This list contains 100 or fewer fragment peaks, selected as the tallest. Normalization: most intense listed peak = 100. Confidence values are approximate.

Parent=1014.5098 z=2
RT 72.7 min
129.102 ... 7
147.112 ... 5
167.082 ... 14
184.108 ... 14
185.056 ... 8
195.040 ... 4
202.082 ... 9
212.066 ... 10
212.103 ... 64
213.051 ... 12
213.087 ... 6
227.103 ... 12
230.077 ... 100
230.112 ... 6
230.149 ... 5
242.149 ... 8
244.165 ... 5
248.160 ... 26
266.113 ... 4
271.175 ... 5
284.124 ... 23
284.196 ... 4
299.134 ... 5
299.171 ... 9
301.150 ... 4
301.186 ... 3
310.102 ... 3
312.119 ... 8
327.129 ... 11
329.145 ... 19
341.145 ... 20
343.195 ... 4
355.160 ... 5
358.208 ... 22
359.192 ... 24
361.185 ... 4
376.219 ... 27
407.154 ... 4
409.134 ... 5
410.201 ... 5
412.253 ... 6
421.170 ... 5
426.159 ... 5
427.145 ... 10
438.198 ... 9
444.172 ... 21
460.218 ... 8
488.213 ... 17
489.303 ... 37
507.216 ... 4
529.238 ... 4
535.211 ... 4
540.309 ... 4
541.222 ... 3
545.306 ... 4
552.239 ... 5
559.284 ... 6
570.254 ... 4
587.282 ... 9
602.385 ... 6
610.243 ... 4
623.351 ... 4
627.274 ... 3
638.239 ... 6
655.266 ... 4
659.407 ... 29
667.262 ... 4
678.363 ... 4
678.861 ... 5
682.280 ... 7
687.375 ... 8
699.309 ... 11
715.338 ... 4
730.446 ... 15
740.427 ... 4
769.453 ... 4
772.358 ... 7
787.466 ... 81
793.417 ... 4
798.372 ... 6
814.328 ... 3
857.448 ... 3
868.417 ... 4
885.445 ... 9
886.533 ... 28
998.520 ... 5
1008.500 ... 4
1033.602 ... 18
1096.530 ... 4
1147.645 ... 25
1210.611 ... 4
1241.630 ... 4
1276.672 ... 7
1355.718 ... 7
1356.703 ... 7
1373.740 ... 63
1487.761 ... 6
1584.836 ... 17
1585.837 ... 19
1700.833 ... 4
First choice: DNVDPNPENFVGAGIIQTK (near certain)
PTMs: none | Cleavages seen: 16 of 18 | Protein match: AP-2 complex subunit alpha-1 (AP2A1, O95782) | Taxon: Homo sapiens | Residues whose order the peaks leave open: D1-N2, P7-E8
Labelled peaks:
  230.077 b2
  787.466 y8
  212.103 internal-PN
  1373.740 y13
  489.303 y4
  659.407 y6
  886.533 y9
  376.219 y3
  248.160 y2
  1147.645 y11
  359.192 y3-NH3
  358.208 y3-H2O
  444.172 b4
  341.145 internal-NPE
  329.145 b3
  1585.837 y15 isotope
  1033.602 y10
  1584.836 y15
  488.213 internal-PENF
  730.446 y7
  184.108 internal-PN-CO
  227.103 internal-PE
  213.051 b2-NH3
  699.309 internal-PNPENF
  327.129 internal-DPN
  427.145 b4-NH3
  212.066 b2-H2O
  587.282 internal-PENFV
  202.082 a2
  438.198 internal-PNPE
  299.171 internal-GAGI
  687.375 y13 2+
  242.149 internal-IQ
  312.119 b3-NH3
  129.102 y1-H2O
  1356.703 y13-NH3
  1355.718 y13-H2O
  213.087 internal-DP
  638.239 b6-NH3
  412.253 internal-GIIQ
  230.112 internal-QT
  602.385 y5
  552.239 internal-PNPEN
  426.159 b4-H2O
  147.112 y1
  230.149 y2-H2O
  678.861 y13-NH3 2+
  301.150 a3
  655.266 b6
  361.185 internal-NFV
  678.363 y13-H2O 2+
  769.453 y8-H2O
  284.196 internal-GII
  343.195 internal-IQT
  627.274 a6
  541.222 b5

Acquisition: Sampled organism(s): Homo sapiens. Experimental condition: clinical group: histologically normal; time: adult; material: gallbladder; extract: basic reversed-phase peptide fractionation; method: basic reversed-phase fractionation, LTQ Orbitrap Elite; fraction: 09. Fragmentation by HCD.